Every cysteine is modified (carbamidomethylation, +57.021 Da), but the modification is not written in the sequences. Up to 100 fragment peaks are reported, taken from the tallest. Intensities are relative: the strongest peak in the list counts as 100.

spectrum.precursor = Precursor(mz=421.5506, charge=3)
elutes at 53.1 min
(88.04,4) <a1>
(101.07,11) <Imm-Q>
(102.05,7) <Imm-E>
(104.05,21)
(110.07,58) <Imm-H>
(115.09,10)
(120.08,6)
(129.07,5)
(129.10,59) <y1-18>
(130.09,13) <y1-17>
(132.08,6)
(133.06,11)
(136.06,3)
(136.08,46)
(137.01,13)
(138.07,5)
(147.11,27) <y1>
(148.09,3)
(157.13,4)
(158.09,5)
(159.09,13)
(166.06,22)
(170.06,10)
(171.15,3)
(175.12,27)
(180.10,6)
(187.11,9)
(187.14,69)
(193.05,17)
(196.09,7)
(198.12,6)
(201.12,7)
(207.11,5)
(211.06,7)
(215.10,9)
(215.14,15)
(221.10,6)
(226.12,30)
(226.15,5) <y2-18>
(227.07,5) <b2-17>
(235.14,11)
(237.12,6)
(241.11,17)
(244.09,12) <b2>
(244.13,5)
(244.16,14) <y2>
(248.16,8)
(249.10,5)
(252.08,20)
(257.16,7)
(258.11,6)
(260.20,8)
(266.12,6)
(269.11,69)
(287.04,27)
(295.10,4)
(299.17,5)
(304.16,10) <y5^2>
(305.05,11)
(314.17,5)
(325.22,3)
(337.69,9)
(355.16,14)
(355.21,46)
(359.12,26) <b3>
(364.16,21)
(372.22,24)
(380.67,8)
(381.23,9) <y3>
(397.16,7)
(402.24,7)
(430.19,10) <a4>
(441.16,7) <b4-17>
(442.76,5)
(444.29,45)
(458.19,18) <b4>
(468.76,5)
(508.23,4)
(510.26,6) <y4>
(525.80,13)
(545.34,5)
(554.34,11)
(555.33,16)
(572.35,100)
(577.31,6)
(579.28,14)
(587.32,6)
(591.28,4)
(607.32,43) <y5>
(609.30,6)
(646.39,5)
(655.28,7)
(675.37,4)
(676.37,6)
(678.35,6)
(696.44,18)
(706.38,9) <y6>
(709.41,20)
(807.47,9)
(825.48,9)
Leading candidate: DQDVVVPEHPK
Match confidence: 99%
Mods: none
Precursor error: -0.2 ppm
Intensity explained: 24%
Residues whose order the peaks leave open: D1-Q2

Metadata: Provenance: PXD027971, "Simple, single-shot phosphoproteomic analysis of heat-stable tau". Organisms in this study: Macaca mulatta and Rattus norvegicus. Recorded for this sample: material: dorsolateral prefrontal cortex; time: 28.6 years of age; age group: aged; extract: heat-stable fraction, total lysate (unenriched). Protein cleavage by trypsin. MS instrument: Q Exactive.